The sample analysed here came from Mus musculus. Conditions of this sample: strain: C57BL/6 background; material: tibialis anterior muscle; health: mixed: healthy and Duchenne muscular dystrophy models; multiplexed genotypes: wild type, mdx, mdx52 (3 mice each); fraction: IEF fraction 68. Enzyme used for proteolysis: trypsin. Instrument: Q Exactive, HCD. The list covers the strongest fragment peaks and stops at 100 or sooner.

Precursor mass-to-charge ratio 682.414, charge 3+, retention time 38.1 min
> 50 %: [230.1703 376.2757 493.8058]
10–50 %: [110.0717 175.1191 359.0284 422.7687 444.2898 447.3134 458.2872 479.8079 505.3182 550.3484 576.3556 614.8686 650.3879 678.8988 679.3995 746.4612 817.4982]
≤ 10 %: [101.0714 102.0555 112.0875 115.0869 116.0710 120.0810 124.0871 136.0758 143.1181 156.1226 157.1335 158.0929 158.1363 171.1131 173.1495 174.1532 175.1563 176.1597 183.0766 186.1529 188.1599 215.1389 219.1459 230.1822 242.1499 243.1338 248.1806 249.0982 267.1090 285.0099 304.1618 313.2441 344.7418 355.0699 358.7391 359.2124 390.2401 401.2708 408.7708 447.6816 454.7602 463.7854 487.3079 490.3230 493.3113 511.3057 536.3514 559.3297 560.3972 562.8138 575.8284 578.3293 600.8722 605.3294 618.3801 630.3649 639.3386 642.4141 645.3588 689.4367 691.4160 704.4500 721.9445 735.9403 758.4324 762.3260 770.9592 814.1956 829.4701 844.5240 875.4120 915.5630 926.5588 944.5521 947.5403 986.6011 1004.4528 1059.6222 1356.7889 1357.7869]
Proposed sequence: [TMT6plex]-EK[TMT6plex]QAALEAGLAEK[TMT6plex] (99%)
Mods: a TMT 6/10/11-plex tag on the N-terminus, a TMT 6/10/11-plex tag on K2 and a TMT 6/10/11-plex tag on K13; Bonds covered: 12 of 12; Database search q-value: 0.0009; Order taken from the database: none
Assigned peaks:
m/z 101.0714: immonium Q
m/z 102.0555: immonium E
m/z 143.1181: internal GL-CO
m/z 171.1131: internal GL
m/z 215.1389: internal LE-CO
m/z 230.1703: tag ion
m/z 242.1499: internal AGL
m/z 243.1338: internal LE
m/z 358.7391: b2++
m/z 359.2124: b1
m/z 376.2757: y1
m/z 422.7687: b3++
m/z 458.2872: b4++
m/z 487.3079: y2-H2O
m/z 493.8058: b5++
m/z 505.3182: y2
m/z 550.3484: b6++
m/z 559.3297: y3-NH3
m/z 576.3556: y3
m/z 614.8686: b7++
m/z 650.3879: b8++
m/z 678.8988: b9++
m/z 679.3995: b9++ isotope
m/z 689.4367: y4
m/z 746.4612: y5
m/z 770.9592: b11++
m/z 817.4982: y6
m/z 844.5240: b3
m/z 915.5630: b4
m/z 986.6011: b5
m/z 1059.6222: y8
m/z 1356.7889: b9
m/z 1357.7869: b9 isotope